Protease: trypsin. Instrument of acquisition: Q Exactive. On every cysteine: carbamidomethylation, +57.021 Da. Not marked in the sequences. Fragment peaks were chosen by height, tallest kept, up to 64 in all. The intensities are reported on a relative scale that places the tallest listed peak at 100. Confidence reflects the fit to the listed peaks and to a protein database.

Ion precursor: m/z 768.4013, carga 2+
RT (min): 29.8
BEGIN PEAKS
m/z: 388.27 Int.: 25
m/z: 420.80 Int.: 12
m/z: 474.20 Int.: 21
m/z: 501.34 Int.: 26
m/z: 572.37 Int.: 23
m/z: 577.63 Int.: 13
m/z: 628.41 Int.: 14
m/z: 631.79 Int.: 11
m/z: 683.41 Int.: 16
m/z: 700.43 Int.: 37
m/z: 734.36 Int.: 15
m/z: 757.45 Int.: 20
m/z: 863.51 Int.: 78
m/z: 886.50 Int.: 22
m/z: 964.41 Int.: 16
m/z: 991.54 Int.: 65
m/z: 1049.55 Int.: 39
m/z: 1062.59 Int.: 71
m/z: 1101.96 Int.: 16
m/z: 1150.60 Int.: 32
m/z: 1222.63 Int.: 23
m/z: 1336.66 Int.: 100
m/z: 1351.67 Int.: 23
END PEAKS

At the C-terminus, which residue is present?
K (lysine).

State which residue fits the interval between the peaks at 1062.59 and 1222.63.
The distance between the peaks is 160.04, which fits the residue mass of cysteine (C) with carbamidomethylation, 160.03.

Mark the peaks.
863.51 = y7, 1062.59 = y9, 991.54 = y8, 700.43 = y6, 501.34 = y4, 1351.67 = y11, 572.37 = y5, 1222.63 = y10, 474.20 = b4, 683.41 = y6-NH3, 964.41 = b8

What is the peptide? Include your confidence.
- LAECAQYQALLQK (secure, 99%)

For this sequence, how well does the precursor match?
The calculated m/z is 768.3980, so the error is +4.3 ppm.

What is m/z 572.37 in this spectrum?
Ion y5 is the peak at m/z 572.37: the last 5 residues (ALLQK), charge 1+.

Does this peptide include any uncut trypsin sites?
Missed sites: 0.